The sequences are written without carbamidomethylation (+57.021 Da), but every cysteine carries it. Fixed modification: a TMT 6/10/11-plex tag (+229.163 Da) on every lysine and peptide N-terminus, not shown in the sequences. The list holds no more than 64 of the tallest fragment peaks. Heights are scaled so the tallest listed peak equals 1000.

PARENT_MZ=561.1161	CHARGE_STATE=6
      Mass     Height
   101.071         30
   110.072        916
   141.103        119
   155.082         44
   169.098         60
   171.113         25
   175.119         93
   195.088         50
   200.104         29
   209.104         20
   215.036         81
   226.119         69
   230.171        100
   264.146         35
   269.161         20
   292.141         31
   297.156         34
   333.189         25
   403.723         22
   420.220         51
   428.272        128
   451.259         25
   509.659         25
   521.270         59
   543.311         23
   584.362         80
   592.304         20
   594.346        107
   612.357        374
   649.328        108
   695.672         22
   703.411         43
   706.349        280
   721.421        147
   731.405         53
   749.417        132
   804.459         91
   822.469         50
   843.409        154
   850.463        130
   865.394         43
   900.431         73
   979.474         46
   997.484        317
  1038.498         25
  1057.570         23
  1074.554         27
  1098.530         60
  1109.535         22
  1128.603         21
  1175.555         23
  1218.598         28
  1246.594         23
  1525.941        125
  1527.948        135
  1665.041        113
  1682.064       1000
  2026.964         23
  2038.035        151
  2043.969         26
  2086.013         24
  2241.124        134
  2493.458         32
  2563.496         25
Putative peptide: PTPSHTPAGAATPGRGDTPGHATPGHGGATSSAR
Reliability: 0.90
Could also be: n/a
Modified residues: only the fixed ones | Formula: C137[13C]4H222N47[15N]O48 | Precursor error: +0.6 ppm | Matched intensity: 65% | Cleavages seen: 16 of 33 | Source protein: Splicing factor 3B subunit 1 (SF3B1, O75533) | Position in protein: 256-289 | Species: Homo sapiens | Termini: one end was not made by the enzyme | Order not shown by the fragments: P1-T2, P3-S4, P7-T12, P13-A22, S32-A33
Explained peaks:
110.072 imm H
141.103 int(PA-CO)
155.082 int(PG)
169.098 int(PA)
175.119 y1
195.088 int(GH)
200.104 int(AGA)
209.104 int(HA)
226.119 int(PAG)
230.171 intact tag
292.141 int(PGH)
297.156 int(PAGA)
333.189 y3
420.220 y4
428.272 b2
521.270 y5
584.362 a4
592.304 y6
594.346 b4-H2O
612.357 b4
649.328 y7
706.349 y8
721.421 a5
731.405 b5-H2O
749.417 b5
822.469 a6
843.409 y9
850.463 b6
900.431 y10
979.474 y11-H2O
997.484 y11
1057.570 b9-H2O
1098.530 y12
1128.603 b10-H2O
2026.964 y22-NH3
2038.035 b20-H2O
2043.969 y22

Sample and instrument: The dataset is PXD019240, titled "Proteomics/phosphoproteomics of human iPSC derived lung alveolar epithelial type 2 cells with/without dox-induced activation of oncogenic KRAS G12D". organism=Homo sapiens. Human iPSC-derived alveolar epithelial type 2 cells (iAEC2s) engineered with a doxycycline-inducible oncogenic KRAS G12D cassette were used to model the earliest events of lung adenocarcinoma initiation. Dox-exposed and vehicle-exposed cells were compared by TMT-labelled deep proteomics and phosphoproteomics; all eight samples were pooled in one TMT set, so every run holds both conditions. Experimental condition: strain: iPSC line with NKX2-1 GFP and SFTPC tdTomato reporters; material: iPSC-derived alveolar epithelial type 2 cells; genotype: doxycycline-inducible KRAS G12D in AAVS1; extract: whole proteome; tmt mix: doxycycline vs vehicle. The digestion used trypsin. Mass spectrometer used: Q Exactive HF-X. Processing: isotope clusters collapsed and converted to charge 1; other peaks left as measured.